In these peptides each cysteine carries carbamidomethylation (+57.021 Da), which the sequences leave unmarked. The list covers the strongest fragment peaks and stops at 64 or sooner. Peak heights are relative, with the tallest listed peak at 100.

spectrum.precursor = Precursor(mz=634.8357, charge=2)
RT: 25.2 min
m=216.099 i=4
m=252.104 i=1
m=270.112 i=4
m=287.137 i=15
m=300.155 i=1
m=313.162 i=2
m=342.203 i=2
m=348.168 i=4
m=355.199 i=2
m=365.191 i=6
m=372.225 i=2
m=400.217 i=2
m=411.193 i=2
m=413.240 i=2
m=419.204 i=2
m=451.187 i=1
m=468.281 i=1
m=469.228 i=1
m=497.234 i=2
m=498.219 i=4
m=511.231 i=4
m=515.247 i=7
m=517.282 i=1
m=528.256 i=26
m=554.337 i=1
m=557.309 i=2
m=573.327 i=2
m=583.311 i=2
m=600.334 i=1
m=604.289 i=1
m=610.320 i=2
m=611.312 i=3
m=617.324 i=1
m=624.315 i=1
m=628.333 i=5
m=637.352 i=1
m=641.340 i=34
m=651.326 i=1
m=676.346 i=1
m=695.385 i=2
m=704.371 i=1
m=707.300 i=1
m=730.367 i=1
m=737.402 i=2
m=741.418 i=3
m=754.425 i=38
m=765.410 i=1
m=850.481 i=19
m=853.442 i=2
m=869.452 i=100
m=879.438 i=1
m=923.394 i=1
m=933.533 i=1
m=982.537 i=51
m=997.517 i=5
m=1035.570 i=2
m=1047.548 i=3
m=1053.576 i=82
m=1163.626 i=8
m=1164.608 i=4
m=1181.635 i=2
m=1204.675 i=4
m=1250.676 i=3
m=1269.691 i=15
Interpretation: SALM(ox)PAQLFFK [fairly high, 90%]
Modifications: oxidation on M4
Monoisotopic mass: 1267.6635 Da
Backbone bonds with an ion: 4 of 10
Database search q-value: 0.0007
Precursor neutral mass: 1267.657 Da
Residues the ladder does not order: A2-L3, P5-Q7, L8-K11
Explained peaks:
* 554.337 = y4
* 850.481 = y7
* 997.517 = y8
* 1181.635 = y10
* 1164.608 = y10-NH3
* 355.199 = b4-CH4SO

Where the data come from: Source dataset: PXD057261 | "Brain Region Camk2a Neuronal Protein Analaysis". Taxon: Mus musculus. Recorded for this sample: extract: BONCAT-labelled protein enrichment (DBCO beads). enzyme=trypsin. For these measurements the instrument was timsTOF Pro.